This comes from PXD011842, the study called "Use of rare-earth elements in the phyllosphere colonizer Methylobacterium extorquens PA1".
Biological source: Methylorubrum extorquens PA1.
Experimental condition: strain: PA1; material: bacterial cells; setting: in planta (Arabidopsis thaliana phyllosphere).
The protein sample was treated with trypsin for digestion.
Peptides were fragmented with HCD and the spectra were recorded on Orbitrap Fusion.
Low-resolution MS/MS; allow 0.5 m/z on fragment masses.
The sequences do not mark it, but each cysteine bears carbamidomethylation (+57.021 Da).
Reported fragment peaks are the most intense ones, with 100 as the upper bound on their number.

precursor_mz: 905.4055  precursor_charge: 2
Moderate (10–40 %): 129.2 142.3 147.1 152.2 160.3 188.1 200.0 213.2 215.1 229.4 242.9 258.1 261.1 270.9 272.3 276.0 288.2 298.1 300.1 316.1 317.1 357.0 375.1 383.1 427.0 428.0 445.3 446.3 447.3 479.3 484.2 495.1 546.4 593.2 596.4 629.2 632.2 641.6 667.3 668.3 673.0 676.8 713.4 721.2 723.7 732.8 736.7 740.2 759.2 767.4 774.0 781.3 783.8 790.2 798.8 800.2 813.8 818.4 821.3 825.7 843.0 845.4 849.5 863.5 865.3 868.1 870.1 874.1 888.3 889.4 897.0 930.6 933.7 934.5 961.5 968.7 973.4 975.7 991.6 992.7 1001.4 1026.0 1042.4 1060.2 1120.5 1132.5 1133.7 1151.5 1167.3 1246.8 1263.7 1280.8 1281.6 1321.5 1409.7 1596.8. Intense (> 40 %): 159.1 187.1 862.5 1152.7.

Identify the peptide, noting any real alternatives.
* LTWEECETEWAVEK: secure, 99%

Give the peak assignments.
147.1 y1, 159.1 imm. W, 187.1 a2, 215.1 b2, 258.1 y2-H2O, 276.0 y2, 375.1 y3, 383.1 b3-H2O, 446.3 y4, 632.2 y5, 845.4 y7-NH3, 862.5 y7, 863.5 y7 isotope, 991.6 y8, 1151.5 y9, 1409.7 y11

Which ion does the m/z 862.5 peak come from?
The identity of the m/z 862.5 peak is y7: the last 7 residues (TEWAVEK), charge 1+.

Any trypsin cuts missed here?
None present.